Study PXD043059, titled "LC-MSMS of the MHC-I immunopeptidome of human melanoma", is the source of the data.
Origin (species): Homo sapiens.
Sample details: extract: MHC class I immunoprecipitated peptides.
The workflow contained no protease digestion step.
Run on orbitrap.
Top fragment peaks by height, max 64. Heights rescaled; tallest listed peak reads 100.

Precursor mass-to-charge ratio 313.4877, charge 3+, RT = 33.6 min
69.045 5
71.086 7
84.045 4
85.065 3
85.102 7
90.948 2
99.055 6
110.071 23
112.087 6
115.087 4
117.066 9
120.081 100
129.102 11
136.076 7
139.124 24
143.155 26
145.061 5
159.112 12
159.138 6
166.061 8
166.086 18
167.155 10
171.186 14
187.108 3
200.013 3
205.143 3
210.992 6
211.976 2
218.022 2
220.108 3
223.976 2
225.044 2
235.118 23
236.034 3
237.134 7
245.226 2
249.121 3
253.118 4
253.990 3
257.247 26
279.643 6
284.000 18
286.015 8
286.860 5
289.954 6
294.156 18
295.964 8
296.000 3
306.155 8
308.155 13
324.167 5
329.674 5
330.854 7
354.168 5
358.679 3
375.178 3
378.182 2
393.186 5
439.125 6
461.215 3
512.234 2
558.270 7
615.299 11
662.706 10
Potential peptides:
- GSVHPHASF - 0.99
Molecular formula: C42H59N13O12; Precursor error: +0.7 ppm; Intensity explained: 37%; From protein: H2.0-like homeobox protein (HLX, Q14774); Protein positions: 77-85; Taxon: Homo sapiens; Order taken from the database: G1-S2, V3-H4
Identified fragments:
immonium H 110.071
a2 117.066
immonium F 120.081
b2 145.061
y1 166.086
y2 253.118
internal PHA 306.155
b6(2+) 308.155
internal SVH 324.167
b8-H2O(2+) 378.182
internal PHAS 393.186
y4 461.215
y5 558.270
b6 615.299